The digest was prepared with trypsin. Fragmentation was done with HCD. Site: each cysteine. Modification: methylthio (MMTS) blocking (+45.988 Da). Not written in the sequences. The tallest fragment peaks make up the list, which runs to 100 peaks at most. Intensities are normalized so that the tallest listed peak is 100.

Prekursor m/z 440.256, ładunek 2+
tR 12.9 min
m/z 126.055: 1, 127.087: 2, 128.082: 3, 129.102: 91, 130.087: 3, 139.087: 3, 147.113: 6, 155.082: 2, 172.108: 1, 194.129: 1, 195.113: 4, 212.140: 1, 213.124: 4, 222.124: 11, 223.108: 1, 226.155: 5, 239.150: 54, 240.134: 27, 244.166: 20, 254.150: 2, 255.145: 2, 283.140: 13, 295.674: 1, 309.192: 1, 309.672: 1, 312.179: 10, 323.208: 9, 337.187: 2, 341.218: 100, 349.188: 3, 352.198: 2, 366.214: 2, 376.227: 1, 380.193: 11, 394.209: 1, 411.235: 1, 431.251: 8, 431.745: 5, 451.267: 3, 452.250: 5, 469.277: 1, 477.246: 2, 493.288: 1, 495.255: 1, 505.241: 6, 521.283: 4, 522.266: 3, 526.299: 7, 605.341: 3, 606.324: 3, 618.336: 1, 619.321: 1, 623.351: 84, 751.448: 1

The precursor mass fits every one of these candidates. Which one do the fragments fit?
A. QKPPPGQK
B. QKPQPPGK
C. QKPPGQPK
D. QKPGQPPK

QKPGQPPK, labeled D.

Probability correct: 0.99
Peaks accounted for: 127.087 = internal PG-CO; 129.102 = y1-H2O; 130.087 = y1-NH3; 147.113 = y1; 155.082 = internal PG; 195.113 = internal PP; 226.155 = y2-H2O; 239.150 = b2-H2O; 240.134 = b2-NH3; 244.166 = y2; 283.140 = internal PGQ; 309.672 = b6-H2O(2+); 312.179 = y6(2+); 323.208 = y3-H2O; 337.187 = b3-NH3; 341.218 = y3; 376.227 = y7(2+); 380.193 = internal PGQP; 394.209 = b4-NH3; 411.235 = b4; 431.251 = precursor-H2O(2+); 431.745 = precursor-NH3(2+); 451.267 = y4-H2O; 452.250 = y4-NH3; 469.277 = y4; 477.246 = internal PGQPP; 521.283 = b5-H2O; 522.266 = b5-NH3; 526.299 = y5; 606.324 = y6-NH3; 618.336 = b6-H2O; 619.321 = b6-NH3; 623.351 = y6; 751.448 = y7